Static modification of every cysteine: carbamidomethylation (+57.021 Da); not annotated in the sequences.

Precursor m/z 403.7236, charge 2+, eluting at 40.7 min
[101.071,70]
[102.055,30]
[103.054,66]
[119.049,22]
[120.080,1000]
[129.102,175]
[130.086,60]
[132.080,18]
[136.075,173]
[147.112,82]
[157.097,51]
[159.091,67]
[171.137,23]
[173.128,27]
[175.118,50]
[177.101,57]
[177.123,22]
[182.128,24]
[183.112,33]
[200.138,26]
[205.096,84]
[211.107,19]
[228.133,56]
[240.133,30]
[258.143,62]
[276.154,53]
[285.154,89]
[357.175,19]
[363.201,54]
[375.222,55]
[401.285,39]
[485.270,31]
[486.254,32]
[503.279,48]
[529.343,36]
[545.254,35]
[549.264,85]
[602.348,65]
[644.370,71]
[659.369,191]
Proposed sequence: FGVQVEK (almost certain, 99%)
Modifications: none | Calculated monoisotopic mass: 805.4334 Da | Cleavages seen: 6 of 6 | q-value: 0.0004 | Source protein: BMA-EEF-2 (bma-eef-2, A0A0H5S693) | Neutral mass: 805.433 Da
Fragment annotation: {"immonium Q": 101.071, "immonium E": 102.055, "immonium F": 120.080, "y1-H2O": 129.102, "y1-NH3": 130.086, "y1": 147.112, "internal-GV": 157.097, "a2": 177.101, "internal-VQ-CO": 200.138, "b2": 205.096, "internal-VQ": 228.133, "y2-H2O": 258.143, "y2": 276.154, "internal-GVQ": 285.154, "internal-QVE": 357.175, "y3": 375.222, "y4-H2O": 485.270, "y4-NH3": 486.254, "y4": 503.279, "y5": 602.348, "y6": 659.369}

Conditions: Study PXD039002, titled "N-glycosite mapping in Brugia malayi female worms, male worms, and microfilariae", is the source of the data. Material from Brugia malayi was analysed. Sample details: material: whole worms; time: adult female; treatment: PNGase F deglycosylation in 18O water; extract: total tryptic peptides (no enrichment). Digestion was done with trypsin. Peptides were fragmented with HCD and the spectra were recorded on Q Exactive.